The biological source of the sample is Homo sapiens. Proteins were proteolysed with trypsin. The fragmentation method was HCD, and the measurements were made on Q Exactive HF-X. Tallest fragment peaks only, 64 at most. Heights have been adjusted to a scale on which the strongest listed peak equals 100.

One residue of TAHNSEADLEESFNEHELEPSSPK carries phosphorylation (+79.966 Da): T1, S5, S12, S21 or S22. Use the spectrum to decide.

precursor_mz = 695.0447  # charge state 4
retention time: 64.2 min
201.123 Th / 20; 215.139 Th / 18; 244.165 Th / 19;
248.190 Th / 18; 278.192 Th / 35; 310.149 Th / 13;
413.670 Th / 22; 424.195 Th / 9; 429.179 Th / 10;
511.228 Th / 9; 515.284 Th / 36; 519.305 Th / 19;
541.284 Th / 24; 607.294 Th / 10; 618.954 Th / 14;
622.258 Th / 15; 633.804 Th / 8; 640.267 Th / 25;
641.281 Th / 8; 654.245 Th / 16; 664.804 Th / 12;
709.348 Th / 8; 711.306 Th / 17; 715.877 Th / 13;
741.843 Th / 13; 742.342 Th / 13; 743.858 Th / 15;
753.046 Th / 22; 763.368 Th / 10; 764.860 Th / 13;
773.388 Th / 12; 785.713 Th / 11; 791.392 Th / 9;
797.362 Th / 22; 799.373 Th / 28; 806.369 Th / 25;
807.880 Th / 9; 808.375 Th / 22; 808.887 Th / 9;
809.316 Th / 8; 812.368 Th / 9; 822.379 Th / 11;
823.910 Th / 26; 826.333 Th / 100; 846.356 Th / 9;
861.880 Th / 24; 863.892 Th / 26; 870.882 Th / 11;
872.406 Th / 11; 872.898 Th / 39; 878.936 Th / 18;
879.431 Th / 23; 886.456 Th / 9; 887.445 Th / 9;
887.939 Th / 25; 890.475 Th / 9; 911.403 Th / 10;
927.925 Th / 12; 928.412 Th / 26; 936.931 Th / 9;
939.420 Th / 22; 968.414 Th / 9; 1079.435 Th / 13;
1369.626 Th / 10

The modification resides on S12; written in full, TAHNSEADLEES[+79.9663]FNEHELEPSSPK. Checked against b8++ at 413.670, b6+ at 640.267 and b8+ at 826.333: S12 fits, no fit for S5. Ion evidence (y5+ at 515.284, y11++ at 633.804 and y8+ at 886.456) fits S12, not S21. Compatible with y5+ at 515.284, y11++ at 633.804 and y8+ at 886.456: S12. Not compatible: S22.

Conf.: confident
Fragment assignments: 244.165 -> y2+; 310.149 -> b3+; 413.670 -> b8++; 424.195 -> b4+; 511.228 -> b5+; 515.284 -> y5+; 622.258 -> b6-H2O+; 633.804 -> y11++; 640.267 -> b6+; 711.306 -> b7+; 741.843 -> y13-H3PO4++; 742.342 -> y13-H3PO4++ isotope; 806.369 -> y14-H3PO4++; 809.316 -> b8-NH3+; 826.333 -> b8+; 846.356 -> y14-H2O++; 870.882 -> y15-H3PO4++; 886.456 -> y8+; 939.420 -> b9+